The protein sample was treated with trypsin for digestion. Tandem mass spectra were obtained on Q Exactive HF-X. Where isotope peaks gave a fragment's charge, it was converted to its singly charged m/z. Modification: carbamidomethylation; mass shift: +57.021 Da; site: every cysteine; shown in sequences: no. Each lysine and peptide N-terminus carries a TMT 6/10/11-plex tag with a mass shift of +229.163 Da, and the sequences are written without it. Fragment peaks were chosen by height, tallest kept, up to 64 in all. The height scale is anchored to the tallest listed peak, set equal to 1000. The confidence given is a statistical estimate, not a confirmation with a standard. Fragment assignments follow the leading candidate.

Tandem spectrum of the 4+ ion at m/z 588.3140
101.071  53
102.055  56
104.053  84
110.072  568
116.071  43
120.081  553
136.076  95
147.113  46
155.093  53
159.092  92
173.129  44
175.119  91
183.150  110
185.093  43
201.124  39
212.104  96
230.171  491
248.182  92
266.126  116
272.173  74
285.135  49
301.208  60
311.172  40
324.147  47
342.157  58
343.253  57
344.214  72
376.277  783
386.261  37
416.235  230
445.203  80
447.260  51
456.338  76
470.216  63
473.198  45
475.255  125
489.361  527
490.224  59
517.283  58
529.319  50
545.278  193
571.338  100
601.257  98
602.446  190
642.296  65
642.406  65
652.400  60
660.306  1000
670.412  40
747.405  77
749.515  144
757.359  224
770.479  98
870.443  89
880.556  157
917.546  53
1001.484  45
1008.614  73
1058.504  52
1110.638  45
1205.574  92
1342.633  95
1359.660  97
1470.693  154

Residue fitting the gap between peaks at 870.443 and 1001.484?
Delta = 131.041; match: methionine (M) (residue mass 131.040).

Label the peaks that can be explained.
ion	m/z
y1+	376.277
y2+	489.361
y3+	602.446
y4+	749.515
y5+	880.556
y6+	1008.614
b1+	301.208
b2+	416.235
b3+	545.278
b4+	660.306
b5+	757.359
b6+	870.443
b7+	1001.484
b8+	1058.504
b9+	1205.574
b10+	1342.633
b11+	1470.693
b4-H2O+	642.296
a3+	517.283
internal-HQ	266.126
internal-FH	285.135
internal-GFH	342.157
internal-GFHQ	470.216
internal-MGFH	473.198
imm(Q)	101.071
imm(E)	102.055
imm(M)	104.053
imm(H)	110.072
imm(F)	120.081
whole tag	230.171

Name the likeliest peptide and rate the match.
ADEDPIMGFHQMFLLK 99%